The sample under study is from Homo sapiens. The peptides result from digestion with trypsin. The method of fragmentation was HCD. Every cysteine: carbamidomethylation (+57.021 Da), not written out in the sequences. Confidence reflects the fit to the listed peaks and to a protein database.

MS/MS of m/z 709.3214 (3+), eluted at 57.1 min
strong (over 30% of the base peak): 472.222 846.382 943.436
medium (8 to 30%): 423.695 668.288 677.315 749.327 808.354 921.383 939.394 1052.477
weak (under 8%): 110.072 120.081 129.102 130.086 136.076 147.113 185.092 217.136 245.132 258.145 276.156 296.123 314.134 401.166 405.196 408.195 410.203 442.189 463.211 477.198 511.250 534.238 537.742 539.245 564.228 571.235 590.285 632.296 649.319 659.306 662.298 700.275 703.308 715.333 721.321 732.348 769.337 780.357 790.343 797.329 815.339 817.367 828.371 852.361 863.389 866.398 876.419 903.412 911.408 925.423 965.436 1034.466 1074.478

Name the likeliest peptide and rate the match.
SPSEYLMMLMPPSQEEEK
Match confidence: 98%

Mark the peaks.
ion	m/z
y8	943.436
y8(2+)	472.222
y7	846.382
b7	808.354
b8	939.394
b9	1052.477
y7(2+)	423.695
b6	677.315
b8-H2O	921.383
int(PPSQEE)	668.288
y6	749.327
b7-H2O	790.343
y9	1074.478
int(PPSQE)	539.245
y8-H2O	925.423
int(PSEY)	477.198
int(PSEYL)	590.285
y2	276.156
y1	147.113
int(PSEYLM)	721.321
y1-H2O	129.102
b6-H2O	659.306
b9-H2O	1034.466
int(PSE)	314.134
y2-H2O	258.145
int(LM-CO)	217.136
b5	564.228
int(PPSQ)	410.203
int(PSQEE)	571.235
y5	662.298
y1-NH3	130.086
int(PSQE)	442.189
y14(2+)	863.389
y4	534.238
int(PSQEEE)	700.275
int(PSE-H2O)	296.123
a7	780.357
y7-H2O	828.371
b4	401.166
imm Y	136.076
int(LM)	245.132
b2	185.092
y8-H2O(2+)	463.211
int(YLM)	408.195
y9(2+)	537.742
a6	649.319
y3	405.196

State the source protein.
DNA-directed RNA polymerase III subunit RPC5 (POLR3E, Q9NVU0), residues 241 to 258.

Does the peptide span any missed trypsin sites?
Missed sites: 0.

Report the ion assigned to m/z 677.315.
m/z: 677.315 | Ion: b6 | Description: the first 6 residues (SPSEYL), charge 1+

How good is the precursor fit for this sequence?
Calc. m/z 709.3212, error +0.3 ppm.